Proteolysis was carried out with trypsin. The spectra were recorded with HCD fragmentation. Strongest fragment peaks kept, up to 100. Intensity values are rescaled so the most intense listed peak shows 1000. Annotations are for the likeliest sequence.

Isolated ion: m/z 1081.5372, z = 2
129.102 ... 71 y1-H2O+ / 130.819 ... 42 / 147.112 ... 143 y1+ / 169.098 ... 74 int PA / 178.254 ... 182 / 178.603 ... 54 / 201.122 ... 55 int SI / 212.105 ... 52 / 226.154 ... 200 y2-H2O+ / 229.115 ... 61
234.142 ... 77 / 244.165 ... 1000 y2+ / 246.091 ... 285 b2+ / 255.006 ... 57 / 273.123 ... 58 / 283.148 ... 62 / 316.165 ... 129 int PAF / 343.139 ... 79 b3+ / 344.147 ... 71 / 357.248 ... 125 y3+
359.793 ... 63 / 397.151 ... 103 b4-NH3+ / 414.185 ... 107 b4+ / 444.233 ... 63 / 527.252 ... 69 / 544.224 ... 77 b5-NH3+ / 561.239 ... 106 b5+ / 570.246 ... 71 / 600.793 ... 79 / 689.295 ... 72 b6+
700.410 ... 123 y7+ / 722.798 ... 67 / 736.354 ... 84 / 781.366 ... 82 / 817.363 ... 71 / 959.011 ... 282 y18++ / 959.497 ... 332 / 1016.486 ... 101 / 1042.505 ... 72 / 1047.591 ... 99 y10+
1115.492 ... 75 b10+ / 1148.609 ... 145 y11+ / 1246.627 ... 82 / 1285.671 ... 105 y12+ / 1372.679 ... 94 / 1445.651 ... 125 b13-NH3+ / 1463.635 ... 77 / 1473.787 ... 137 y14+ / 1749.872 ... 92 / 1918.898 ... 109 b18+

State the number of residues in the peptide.
It contains 20 residues.

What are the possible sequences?
1. MNPAFQTSHTFSIGSQALPK - near certain, 99%

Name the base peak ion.
The ion at m/z 244.165 is y2+, corresponding to the last 2 residues (PK), charge 1+.

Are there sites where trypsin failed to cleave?
It has none.

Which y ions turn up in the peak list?
y1, y2, y3, y7, y10, y11, y12, y14 and y18.

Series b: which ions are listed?
b2, b3, b4, b5, b6, b10 and b18.